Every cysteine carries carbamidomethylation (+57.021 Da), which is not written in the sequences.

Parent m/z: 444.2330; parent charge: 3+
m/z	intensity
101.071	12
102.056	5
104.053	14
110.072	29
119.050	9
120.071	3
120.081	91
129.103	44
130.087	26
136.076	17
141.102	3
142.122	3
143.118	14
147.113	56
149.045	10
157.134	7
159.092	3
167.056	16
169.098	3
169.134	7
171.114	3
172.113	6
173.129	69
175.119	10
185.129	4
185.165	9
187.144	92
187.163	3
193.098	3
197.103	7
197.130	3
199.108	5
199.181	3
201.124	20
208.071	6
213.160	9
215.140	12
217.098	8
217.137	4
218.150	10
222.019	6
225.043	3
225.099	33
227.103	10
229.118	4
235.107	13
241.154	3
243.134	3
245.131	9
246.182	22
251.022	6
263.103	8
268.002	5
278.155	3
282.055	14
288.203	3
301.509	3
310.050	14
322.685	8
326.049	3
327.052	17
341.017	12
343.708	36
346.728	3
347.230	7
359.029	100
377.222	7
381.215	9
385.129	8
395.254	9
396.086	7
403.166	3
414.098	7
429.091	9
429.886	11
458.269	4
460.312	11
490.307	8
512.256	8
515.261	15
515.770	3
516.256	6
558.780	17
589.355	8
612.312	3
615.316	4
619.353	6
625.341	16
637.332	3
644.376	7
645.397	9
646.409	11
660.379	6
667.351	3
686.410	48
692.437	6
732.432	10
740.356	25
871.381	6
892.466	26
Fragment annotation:
mz,ion
187.144,a2+
147.113,y1+
129.103,y1-H2O+
110.072,imm H
130.087,y1-NH3+
892.466,y7+
246.182,y2+
558.780,y9++
515.261,y8++
104.053,imm M
215.140,b2+
732.432,y6+
490.307,y4+
385.129,int SHC
377.222,y3+
619.353,y5+
102.056,imm E
615.316,y10++
197.130,b2-H2O+
403.166,int CIE
Sequences that fit:
* TLSHCIELMVK 99%
Modified residues: only the fixed ones | Calculated mass: 1329.6785 Da | Precursor mass error: -1.0 ppm | Share of listed intensity explained: 30% | Cleavages seen: 10 of 10 | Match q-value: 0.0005 | Cleavage: one end was not made by the enzyme

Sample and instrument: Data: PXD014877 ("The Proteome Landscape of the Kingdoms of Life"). Experimental condition: organism: Gallus gallus; fraction: high-pH fraction 7. Protease for the digest: trypsin. The mass spectrometer used was Q Exactive, with HCD as the fragmentation method.